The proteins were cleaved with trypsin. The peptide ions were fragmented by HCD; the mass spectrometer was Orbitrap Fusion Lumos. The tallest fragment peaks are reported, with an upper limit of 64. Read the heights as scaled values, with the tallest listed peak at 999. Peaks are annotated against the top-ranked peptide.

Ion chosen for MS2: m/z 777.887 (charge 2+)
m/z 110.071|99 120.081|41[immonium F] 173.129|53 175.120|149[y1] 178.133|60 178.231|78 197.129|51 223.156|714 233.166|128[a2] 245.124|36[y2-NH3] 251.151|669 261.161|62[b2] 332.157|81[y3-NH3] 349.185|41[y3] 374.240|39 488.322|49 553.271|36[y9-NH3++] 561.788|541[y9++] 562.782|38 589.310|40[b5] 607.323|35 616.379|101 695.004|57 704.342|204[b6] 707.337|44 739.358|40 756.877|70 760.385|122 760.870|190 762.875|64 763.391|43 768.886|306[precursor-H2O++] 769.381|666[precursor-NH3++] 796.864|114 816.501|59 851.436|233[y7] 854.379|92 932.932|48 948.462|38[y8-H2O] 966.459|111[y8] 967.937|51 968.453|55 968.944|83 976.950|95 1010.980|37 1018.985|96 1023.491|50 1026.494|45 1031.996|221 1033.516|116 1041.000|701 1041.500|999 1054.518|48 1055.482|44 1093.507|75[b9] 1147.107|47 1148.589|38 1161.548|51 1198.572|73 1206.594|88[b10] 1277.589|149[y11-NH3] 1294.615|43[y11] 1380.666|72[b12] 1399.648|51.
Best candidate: FLGDRDFNQLSSR
Match probability: 99%
Calculated monoisotopic mass: 1553.7587 Da; Cleavages seen: 7 of 12; Precursor neutral mass: 1553.759 Da